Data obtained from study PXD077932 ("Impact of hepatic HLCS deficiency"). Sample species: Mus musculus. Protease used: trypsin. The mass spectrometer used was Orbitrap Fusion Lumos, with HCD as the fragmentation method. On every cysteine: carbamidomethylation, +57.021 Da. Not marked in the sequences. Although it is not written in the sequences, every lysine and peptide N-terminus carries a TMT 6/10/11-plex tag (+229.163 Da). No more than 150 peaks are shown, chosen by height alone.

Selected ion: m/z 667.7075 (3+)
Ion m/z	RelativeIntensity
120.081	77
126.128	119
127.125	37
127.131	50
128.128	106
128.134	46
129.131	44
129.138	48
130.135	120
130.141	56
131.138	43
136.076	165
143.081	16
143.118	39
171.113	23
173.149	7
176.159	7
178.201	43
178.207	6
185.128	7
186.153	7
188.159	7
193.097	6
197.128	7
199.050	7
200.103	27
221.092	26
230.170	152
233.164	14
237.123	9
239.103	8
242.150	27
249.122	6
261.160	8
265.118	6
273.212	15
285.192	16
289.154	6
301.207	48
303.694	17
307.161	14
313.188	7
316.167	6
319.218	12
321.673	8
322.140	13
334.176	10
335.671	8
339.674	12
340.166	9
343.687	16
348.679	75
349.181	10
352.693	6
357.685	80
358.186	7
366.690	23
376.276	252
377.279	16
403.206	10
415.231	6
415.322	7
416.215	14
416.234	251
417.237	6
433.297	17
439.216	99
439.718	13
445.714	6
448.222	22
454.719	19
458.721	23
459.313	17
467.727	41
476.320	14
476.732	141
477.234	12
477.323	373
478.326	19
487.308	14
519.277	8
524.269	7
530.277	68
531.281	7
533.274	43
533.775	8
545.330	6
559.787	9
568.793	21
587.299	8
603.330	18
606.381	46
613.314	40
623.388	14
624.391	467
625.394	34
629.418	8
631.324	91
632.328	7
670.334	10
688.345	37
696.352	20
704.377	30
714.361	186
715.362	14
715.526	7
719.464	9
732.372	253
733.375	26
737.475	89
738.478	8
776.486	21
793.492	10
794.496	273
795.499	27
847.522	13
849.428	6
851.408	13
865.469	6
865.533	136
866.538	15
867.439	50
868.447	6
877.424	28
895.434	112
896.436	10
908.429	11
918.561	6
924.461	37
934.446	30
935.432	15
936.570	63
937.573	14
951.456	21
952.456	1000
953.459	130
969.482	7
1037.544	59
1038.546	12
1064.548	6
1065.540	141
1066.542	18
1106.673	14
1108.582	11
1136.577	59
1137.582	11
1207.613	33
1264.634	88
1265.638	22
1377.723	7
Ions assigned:
- 376.276: y1
- 477.323: y2
- 624.391: y3
- 737.475: y4
- 794.496: y5
- 865.533: y6
- 936.570: y7
- 1106.673: y9
- 301.207: b1
- 416.234: b2
- 530.277: b3
- 631.324: b4
- 732.372: b5
- 895.434: b6
- 952.456: b7
- 1065.540: b8
- 1136.577: b9
- 1207.613: b10
- 1264.634: b11
- 1377.723: b12
- 459.313: y2-H2O
- 606.381: y3-H2O
- 303.694: y3-H2O 2+
- 719.464: y4-H2O
- 776.486: y5-H2O
- 847.522: y6-H2O
- 918.561: y7-H2O
- 545.330: y9-NH3 2+
- 613.314: b4-H2O
- 714.361: b5-H2O
- 877.424: b6-H2O
- 934.446: b7-H2O
- 935.432: b7-NH3
- 273.212: a1
- 603.330: a4
- 704.377: a5
- 867.439: a6
- 924.461: a7
- 1037.544: a8
- 1108.582: a9
- 143.081: AA internal
- 143.118: GL-CO internal
- 171.113: GL internal
- 185.128: LA internal
- 193.097: YG-CO internal
- 200.103: AAG internal
- 221.092: YG internal
- 233.164: LF-CO internal
- 237.123: TY-CO internal
- 242.150: GLA internal
- 249.122: FT internal
- 261.160: LF internal
- 265.118: TY internal
- 313.188: GLAA internal
- 322.140: TYG internal
- 334.176: YGL internal
- 120.081: immonium F
- 136.076: immonium Y
- 230.170: tag ion
- 126.128: tag reporter
- 127.125: tag reporter
- 127.131: tag reporter
- 128.128: tag reporter
- 128.134: tag reporter
- 129.131: tag reporter
- 129.138: tag reporter
- 130.135: tag reporter
- 130.141: tag reporter
- 131.138: tag reporter
- 377.279: y1 M+1
- 417.237: b2 M+1
- 478.326: y2 M+1
- 531.281: b3 M+1
- 625.394: y3 M+1
- 632.328: b4 M+1
- 715.362: b5-H2O M+1
- 733.375: b5 M+1
- 738.478: y4 M+1
- 795.499: y5 M+1
- 866.538: y6 M+1
- 868.447: a6 M+1
- 896.436: b6 M+1
- 937.573: y7 M+1
- 953.459: b7 M+1
- 1038.546: a8 M+1
- 1066.542: b8 M+1
- 1137.582: b9 M+1
- 1265.638: b11 M+1
ID: AN(+0.98)NTTYGLAAGLFTK
Estimated probability: 0.98
Modified residues: deamidation on N2
Theoretical neutral mass: 2000.0984 Da
Intensity explained: 84%
Protein match: Aldehyde dehydrogenase 1A1 (Aldh1a1, P24549)
Observed mass: 2000.101 Da